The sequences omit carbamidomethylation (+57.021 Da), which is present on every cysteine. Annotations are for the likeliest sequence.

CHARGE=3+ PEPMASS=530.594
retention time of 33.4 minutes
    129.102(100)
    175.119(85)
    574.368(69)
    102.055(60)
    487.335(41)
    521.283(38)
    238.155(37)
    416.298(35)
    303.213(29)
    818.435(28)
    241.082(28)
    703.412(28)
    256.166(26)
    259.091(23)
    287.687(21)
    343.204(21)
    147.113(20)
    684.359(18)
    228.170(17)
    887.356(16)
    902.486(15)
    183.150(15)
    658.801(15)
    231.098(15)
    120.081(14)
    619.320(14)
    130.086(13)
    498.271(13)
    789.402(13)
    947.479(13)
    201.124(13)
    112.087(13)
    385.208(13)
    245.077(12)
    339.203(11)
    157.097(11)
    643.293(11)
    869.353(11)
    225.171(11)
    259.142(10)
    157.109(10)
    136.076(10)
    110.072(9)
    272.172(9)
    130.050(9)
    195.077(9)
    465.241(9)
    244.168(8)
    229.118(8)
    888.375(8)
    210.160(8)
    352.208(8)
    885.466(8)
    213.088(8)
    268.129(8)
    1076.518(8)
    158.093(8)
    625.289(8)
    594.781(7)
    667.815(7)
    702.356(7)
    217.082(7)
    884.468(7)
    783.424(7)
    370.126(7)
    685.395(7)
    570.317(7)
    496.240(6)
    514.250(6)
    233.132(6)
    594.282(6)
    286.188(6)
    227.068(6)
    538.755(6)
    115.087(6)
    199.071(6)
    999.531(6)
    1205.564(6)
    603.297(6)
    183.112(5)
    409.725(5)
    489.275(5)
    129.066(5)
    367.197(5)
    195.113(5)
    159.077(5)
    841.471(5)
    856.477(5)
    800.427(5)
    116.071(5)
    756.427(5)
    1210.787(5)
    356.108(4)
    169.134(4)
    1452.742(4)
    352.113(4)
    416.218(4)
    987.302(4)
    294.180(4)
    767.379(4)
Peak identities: 175.119 y1 | 303.213 y2 | 416.298 y3 | 487.335 y4 | 244.168 y4++ | 574.368 y5 | 287.687 y5++ | 703.412 y6 | 352.208 y6++ | 818.435 y7 | 409.725 y7++ | 947.479 y8 | 1076.518 y9 | 1205.564 y10 | 157.097 b1 | 256.166 b2 | 385.208 b3 | 514.250 b4 | 643.293 b5 | 887.356 b7 | 157.109 y1-H2O | 158.093 y1-NH3 | 286.188 y2-NH3 | 685.395 y6-H2O | 343.204 y6-H2O++ | 800.427 y7-H2O | 465.241 y8-H2O++ | 594.282 y10-H2O++ | 658.801 y11-H2O++ | 238.155 b2-H2O | 367.197 b3-H2O | 496.240 b4-H2O | 625.289 b5-H2O | 869.353 b7-H2O | 129.102 a1 | 228.170 a2 | 159.077 internal SA | 199.071 internal ES-H2O | 201.124 internal VE-CO | 217.082 internal ES | 227.068 internal ED-H2O | 229.118 internal VE | 231.098 internal EE-CO | 241.082 internal EE-H2O | 245.077 internal ED | 259.091 internal EE | 102.055 imm(E) | 112.087 imm(R-NH3) | 594.781 y10-H2O++ isotope
Proposed sequence: (+27.99)-KVEEEEDESALKR (prob. 85%)
Modifications: formylation on the N-terminus
Chemical formula: C65H108N18O28
Bonds covered: 12 of 12
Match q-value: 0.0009
Source protein: DNA replication licensing factor MCM6 (MCM6, Q14566)
Location: 733-745
Species: Homo sapiens

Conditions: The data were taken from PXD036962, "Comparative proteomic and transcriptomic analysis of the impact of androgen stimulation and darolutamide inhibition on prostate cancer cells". The sample under study is from Homo sapiens. Sample conditions: strain: VCaP; material: prostate cancer cell line. Enzyme used for proteolysis: trypsin. Mass spectrometer Q Exactive Plus, fragmentation HCD.